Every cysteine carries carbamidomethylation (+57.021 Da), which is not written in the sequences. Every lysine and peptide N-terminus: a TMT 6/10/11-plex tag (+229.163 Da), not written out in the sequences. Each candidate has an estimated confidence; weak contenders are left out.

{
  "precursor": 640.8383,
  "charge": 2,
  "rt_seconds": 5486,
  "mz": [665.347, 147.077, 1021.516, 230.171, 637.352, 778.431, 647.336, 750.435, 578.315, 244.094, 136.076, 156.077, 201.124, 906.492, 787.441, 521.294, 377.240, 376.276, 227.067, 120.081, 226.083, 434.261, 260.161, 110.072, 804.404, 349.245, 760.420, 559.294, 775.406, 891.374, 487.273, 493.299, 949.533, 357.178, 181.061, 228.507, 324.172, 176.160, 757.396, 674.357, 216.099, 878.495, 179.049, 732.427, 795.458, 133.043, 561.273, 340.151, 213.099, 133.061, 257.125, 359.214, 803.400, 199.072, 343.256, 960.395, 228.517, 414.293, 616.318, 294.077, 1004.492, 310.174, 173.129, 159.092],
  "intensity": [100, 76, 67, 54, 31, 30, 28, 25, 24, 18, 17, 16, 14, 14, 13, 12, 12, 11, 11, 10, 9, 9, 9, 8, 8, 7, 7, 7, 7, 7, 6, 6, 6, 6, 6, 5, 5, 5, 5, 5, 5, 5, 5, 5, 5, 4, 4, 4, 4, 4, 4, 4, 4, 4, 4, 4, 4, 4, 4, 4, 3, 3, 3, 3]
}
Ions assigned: 147.08 y1 +Q, 260.16 y2 +I, 377.24 b1 +F, 434.26 b2 +G, 521.29 b3 +S, 578.32 b4 +G, 665.35 b5 +S, 778.43 b6 +I, 906.49 b7 +Q, 1021.52 b8 +D, 357.18 y3-H2O, 647.34 b5-H2O, 760.42 b6-H2O, 1004.49 b8-NH3, 349.25 a1, 493.30 a3, 637.35 a5, 750.44 a6, 878.50 a7, 173.13 int. SI-CO, 201.12 int. SI, 216.10 int. QD-CO, 244.09 int. QD, 120.08 F immonium, 230.17 tag ion
Top hit: FGSGSIQDIQ
Estimated probability: 0.99
Molecular formula: C53[13C]4H90N13[15N]O19
Calculated monoisotopic mass: 1279.6611 Da
Precursor error: +0.7 ppm
Explained intensity: 71%
Backbone bonds with an ion: 9 of 9
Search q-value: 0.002
Neutral mass: 1279.662 Da
Specificity: one end was not made by the enzyme
Residues the ladder does not order: none

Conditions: Sample origin: Saccharomyces cerevisiae. Sample details: strain: BY4743 (diploid); material: isolated nuclei. Digestion: trypsin. The instrument in this experiment was Q Exactive.